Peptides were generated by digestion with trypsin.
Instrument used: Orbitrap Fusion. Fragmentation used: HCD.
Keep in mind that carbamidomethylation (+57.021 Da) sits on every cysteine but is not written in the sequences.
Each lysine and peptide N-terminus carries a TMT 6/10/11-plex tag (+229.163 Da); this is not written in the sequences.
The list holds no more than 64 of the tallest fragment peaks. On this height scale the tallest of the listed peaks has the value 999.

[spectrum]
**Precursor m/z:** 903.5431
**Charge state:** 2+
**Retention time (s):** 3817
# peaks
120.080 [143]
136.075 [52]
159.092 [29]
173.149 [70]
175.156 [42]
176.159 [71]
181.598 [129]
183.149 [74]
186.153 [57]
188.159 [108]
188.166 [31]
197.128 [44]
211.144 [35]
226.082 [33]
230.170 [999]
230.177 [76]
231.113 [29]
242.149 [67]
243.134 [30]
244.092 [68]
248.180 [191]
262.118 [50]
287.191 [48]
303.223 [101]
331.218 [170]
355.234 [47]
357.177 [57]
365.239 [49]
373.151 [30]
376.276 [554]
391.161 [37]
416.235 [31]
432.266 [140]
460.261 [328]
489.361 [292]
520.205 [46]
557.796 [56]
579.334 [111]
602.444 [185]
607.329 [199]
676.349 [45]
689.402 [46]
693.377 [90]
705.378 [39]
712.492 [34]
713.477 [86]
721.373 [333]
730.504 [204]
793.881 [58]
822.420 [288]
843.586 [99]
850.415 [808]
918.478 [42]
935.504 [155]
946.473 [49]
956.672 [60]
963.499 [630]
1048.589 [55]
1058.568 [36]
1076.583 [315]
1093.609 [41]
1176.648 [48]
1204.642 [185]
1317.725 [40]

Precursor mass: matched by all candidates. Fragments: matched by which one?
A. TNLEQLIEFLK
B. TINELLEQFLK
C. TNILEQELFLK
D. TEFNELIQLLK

TEFNELIQLLK, option D. Number of matched b and y ions: 4 for A, 4 for B, 4 for C and 15 for D.

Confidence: near certain, 99%
Fragment matches: 120.080 = immonium F, 226.082 = internal NE-H2O, 230.170 = cleaved tag, 242.149 = internal IQ, 243.134 = internal EL, 244.092 = internal NE, 262.118 = internal FN, 303.223 = a1, 331.218 = b1, 355.234 = internal LIQ, 357.177 = internal NEL, 373.151 = internal EFN-H2O, 376.276 = y1, 391.161 = internal EFN, 432.266 = a2, 460.261 = b2, 489.361 = y2, 520.205 = internal EFNE, 579.334 = a3, 602.444 = y3, 607.329 = b3, 693.377 = a4, 712.492 = y4-H2O, 713.477 = y4-NH3, 721.373 = b4, 730.504 = y4, 822.420 = a5, 843.586 = y5, 850.415 = b5, 935.504 = a6, 946.473 = b6-NH3, 956.672 = y6, 963.499 = b6, 1048.589 = a7, 1058.568 = b7-H2O, 1076.583 = b7, 1176.648 = a8, 1204.642 = b8, 1317.725 = b9